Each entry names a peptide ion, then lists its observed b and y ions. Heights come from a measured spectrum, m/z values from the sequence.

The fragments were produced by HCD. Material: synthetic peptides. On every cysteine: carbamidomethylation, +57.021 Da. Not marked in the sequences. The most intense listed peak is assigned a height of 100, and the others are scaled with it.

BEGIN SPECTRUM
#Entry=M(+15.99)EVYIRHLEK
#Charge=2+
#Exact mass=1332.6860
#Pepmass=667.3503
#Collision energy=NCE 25
147.113 : 23 (y(1))
276.155 : 38 (y(2))
277.085 : 39 (b(2))
376.154 : 48 (b(3))
389.239 : 15 (y(3))
473.234 : 11 (b(7) 2+)
479.777 : 5 (y(7) 2+)
526.298 : 13 (y(4))
529.311 : 32 (y(8) 2+)
529.776 : 18 (b(8) 2+)
539.217 : 9 (b(4))
593.833 : 7 (y(9) 2+)
594.298 : 100 (b(9) 2+)
652.301 : 6 (b(5))
682.399 : 31 (y(5))
795.484 : 24 (y(6))
808.402 : 10 (b(6))
945.461 : 16 (b(7))
958.547 : 57 (y(7))
1057.615 : 34 (y(8))
1058.545 : 29 (b(8))
1186.658 : 8 (y(9))
1187.588 : 21 (b(9))
END SPECTRUM

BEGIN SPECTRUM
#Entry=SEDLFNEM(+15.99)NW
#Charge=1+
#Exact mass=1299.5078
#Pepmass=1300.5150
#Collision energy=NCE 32
217.082 : 14 (b(2))
319.140 : 19 (y(2))
332.109 : 100 (b(3))
445.193 : 30 (b(4))
466.175 : 21 (y(3))
592.261 : 14 (b(5))
706.304 : 6 (b(6))
835.347 : 23 (b(7))
END SPECTRUM

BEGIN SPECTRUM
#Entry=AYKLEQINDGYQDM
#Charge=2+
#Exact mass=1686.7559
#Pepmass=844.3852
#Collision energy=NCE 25
150.058 : 50 (y(1))
235.108 : 10 (b(2))
265.085 : 96 (y(2))
363.203 : 19 (b(3))
393.144 : 87 (y(3))
476.287 : 54 (b(4))
556.207 : 6 (y(4))
566.785 : 12 (b(10) 2+)
605.329 : 83 (b(5))
613.229 : 8 (y(5))
712.346 : 19 (b(12) 2+)
728.256 : 15 (y(6))
733.388 : 67 (b(6))
769.860 : 35 (b(13) 2+)
842.299 : 65 (y(7))
846.472 : 100 (b(7))
955.383 : 27 (y(8))
960.515 : 37 (b(8))
1075.542 : 44 (b(9))
1132.563 : 31 (b(10))
1295.627 : 65 (b(11))
1325.568 : 10 (y(11))
1423.685 : 21 (b(12))
1538.712 : 8 (b(13))
END SPECTRUM

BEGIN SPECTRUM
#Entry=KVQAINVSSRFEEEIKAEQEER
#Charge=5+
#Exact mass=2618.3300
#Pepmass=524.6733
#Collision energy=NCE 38
175.119 : 47 (y(1))
228.171 : 4 (b(2))
304.162 : 32 (y(2))
356.229 : 18 (b(3))
427.266 : 72 (b(4))
433.204 : 13 (y(3))
445.222 : 29 (y(7) 2+)
501.764 : 7 (y(8) 2+)
540.350 : 22 (b(5))
561.263 : 28 (y(4))
566.286 : 3 (y(9) 2+)
593.955 : 4 (y(14) 3+)
620.339 : 1 (b(16) 3+)
622.966 : 26 (y(15) 3+)
630.807 : 3 (y(10) 2+)
654.393 : 19 (b(6))
655.989 : 6 (y(16) 3+)
690.305 : 37 (y(5))
694.003 : 4 (y(17) 3+)
761.342 : 100 (y(6))
889.437 : 31 (y(7))
890.429 : 13 (y(14) 2+)
933.945 : 10 (y(15) 2+)
1002.521 : 4 (y(8))
END SPECTRUM

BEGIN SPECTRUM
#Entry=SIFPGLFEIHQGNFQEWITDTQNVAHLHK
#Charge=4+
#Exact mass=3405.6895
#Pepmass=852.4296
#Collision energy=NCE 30
147.113 : 11 (y(1))
201.123 : 100 (b(2))
284.172 : 21 (y(2))
348.192 : 19 (b(3))
397.256 : 13 (y(3))
524.288 : 11 (y(9) 2+)
534.315 : 23 (y(4))
605.352 : 30 (y(5))
607.308 : 2 (y(15) 3+)
632.326 : 17 (y(11) 2+)
688.868 : 11 (y(12) 2+)
704.420 : 6 (y(6))
781.907 : 11 (y(13) 2+)
794.401 : 15 (b(14) 2+)
818.463 : 21 (y(7))
846.429 : 4 (y(14) 2+)
931.456 : 13 (y(23) 3+)
946.522 : 9 (y(8))
969.151 : 4 (y(24) 3+)
988.158 : 9 (y(25) 3+)
1020.509 : 34 (y(26) 3+)
1047.569 : 21 (y(9))
1069.524 : 23 (y(18) 2+)
1162.596 : 26 (y(10))
1202.083 : 11 (y(20) 2+)
1258.625 : 9 (y(21) 2+)
1263.644 : 60 (y(11))
1376.728 : 19 (y(12))
END SPECTRUM

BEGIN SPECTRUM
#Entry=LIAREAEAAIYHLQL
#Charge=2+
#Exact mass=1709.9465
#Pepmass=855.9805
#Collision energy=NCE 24
260.160 : 4 (y(2))
373.245 : 5 (y(3))
454.314 : 1 (b(4))
463.259 : 2 (b(9) 2+)
510.303 : 16 (y(4))
519.801 : 3 (b(10) 2+)
601.332 : 3 (b(11) 2+)
669.862 : 75 (b(12) 2+)
673.367 : 17 (y(5))
726.404 : 82 (b(13) 2+)
783.436 : 6 (b(7))
786.451 : 5 (y(6))
790.433 : 100 (b(14) 2+)
799.438 : 9 (y(14) 2+)
854.473 : 4 (b(8))
925.510 : 8 (b(9))
928.525 : 3 (y(8))
1038.594 : 24 (b(10))
1201.658 : 31 (b(11))
1257.647 : 1 (y(11))
1338.716 : 8 (b(12))
1451.801 : 4 (b(13))
END SPECTRUM

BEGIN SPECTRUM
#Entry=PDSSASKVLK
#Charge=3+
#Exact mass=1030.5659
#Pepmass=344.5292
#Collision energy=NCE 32
147.113 : 100 (y(1))
213.087 : 61 (b(2))
244.184 : 2 (y(4) 2+)
260.197 : 71 (y(2))
287.700 : 7 (y(5) 2+)
300.119 : 43 (b(3))
323.218 : 7 (y(6) 2+)
359.265 : 46 (y(3))
366.734 : 14 (y(7) 2+)
386.695 : 3 (b(8) 2+)
387.151 : 24 (b(4))
410.250 : 7 (y(8) 2+)
443.237 : 3 (b(9) 2+)
458.188 : 7 (b(5))
467.764 : 4 (y(9) 2+)
487.360 : 18 (y(4))
545.220 : 7 (b(6))
574.392 : 41 (y(5))
645.429 : 29 (y(6))
732.461 : 28 (y(7))
772.384 : 2 (b(8))
819.493 : 3 (y(8))
END SPECTRUM

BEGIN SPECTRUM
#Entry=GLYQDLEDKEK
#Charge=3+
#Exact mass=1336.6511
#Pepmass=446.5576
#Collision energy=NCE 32
147.113 : 35 (y(1))
171.113 : 42 (b(2))
260.142 : 6 (y(4) 2+)
276.155 : 16 (y(2))
381.206 : 13 (y(6) 2+)
404.250 : 42 (y(3))
438.719 : 13 (y(7) 2+)
502.748 : 19 (y(8) 2+)
519.277 : 42 (y(4))
584.280 : 48 (y(9) 2+)
648.320 : 42 (y(5))
761.404 : 32 (y(6))
876.431 : 100 (y(7))
1004.490 : 13 (y(8))
END SPECTRUM

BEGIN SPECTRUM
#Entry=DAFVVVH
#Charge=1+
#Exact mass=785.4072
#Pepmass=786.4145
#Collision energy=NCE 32
156.077 : 57 (y(1))
187.071 : 6 (b(2))
255.145 : 46 (y(2))
334.140 : 96 (b(3))
354.214 : 21 (y(3))
433.208 : 100 (b(4))
453.282 : 5 (y(4))
532.277 : 39 (b(5))
600.350 : 2 (y(5))
631.345 : 3 (b(6))
671.388 : 1 (y(6))
END SPECTRUM